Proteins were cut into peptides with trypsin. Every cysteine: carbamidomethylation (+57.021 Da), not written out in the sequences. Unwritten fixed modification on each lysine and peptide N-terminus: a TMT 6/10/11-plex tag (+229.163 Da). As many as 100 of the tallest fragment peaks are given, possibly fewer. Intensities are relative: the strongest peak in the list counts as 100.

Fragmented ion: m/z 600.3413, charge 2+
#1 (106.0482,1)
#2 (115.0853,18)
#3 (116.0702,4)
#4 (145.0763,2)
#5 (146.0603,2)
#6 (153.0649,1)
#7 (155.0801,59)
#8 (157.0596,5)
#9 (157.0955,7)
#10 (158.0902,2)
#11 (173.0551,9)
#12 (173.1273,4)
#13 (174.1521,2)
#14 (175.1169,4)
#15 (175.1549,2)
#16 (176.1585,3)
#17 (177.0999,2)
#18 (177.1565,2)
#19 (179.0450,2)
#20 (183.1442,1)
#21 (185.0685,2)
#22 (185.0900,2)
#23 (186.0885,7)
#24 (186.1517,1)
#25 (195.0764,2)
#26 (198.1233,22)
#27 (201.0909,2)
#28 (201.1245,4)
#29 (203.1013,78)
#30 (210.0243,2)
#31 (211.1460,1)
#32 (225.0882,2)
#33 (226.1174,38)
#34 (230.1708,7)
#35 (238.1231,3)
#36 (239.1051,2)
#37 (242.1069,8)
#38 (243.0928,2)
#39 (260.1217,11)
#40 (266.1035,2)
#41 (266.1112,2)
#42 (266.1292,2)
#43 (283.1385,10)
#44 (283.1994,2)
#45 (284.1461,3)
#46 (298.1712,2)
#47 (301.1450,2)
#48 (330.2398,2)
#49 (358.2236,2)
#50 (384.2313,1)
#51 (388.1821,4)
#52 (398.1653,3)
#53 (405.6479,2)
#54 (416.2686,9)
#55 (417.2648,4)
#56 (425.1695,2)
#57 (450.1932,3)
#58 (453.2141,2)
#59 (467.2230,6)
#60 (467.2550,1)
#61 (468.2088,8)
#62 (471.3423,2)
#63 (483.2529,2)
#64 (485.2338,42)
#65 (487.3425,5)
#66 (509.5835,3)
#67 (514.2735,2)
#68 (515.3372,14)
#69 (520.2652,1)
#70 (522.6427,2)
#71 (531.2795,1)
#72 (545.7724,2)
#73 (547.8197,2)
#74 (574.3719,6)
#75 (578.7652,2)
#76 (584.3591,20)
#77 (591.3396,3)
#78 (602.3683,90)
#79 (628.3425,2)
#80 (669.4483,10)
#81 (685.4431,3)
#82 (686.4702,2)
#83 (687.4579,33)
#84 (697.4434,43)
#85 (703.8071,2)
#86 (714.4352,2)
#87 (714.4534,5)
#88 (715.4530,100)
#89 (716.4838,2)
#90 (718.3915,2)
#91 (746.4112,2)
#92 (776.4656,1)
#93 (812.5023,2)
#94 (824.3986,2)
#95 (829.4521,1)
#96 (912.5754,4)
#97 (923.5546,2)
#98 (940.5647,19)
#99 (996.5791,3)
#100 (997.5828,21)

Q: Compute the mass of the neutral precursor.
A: A neutral mass of 1198.668 Da follows from (m/z − 1.00728) × 2.

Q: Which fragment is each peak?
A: 106.05 -> y1 +S, 203.10 -> y2 +P, 260.12 -> y3 +G, 388.18 -> y4 +Q, 485.23 -> y5 +P, 416.27 -> b2 +SV, 515.34 -> b3 +V, 602.37 -> b4 +S, 715.45 -> b5 +I, 812.50 -> b6 +P, 940.56 -> b7 +Q, 997.58 -> b8 +G, 185.09 -> y2-H2O, 467.22 -> y5-H2O, 468.21 -> y5-NH3, 584.36 -> b4-H2O, 697.44 -> b5-H2O, 487.34 -> a3, 574.37 -> a4, 687.46 -> a5, 591.34 -> precursor-H2O²⁺, 155.08 -> internal-GP, 158.09 -> internal-QG-CO, 173.13 -> internal-SI-CO, 186.09 -> internal-QG, 198.12 -> internal-PQ-CO, 201.12 -> internal-SI, 226.12 -> internal-PQ, 283.14 -> internal-PQG, 230.17 -> whole tag

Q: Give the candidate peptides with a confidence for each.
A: SVVSIPQGPS, almost certain

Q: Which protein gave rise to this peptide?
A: fructose-bisphosphate aldolase (HaLaN_09388, A0A699Z3E4, Haematococcus lacustris), residues 25 to 34.

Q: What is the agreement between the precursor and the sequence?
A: The m/z calculates to 600.3453, so the error is -6.7 ppm.

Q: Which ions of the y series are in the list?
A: y1, y2, y3, y4 and y5.

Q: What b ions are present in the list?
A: b2, b3, b4, b5, b6, b7 and b8.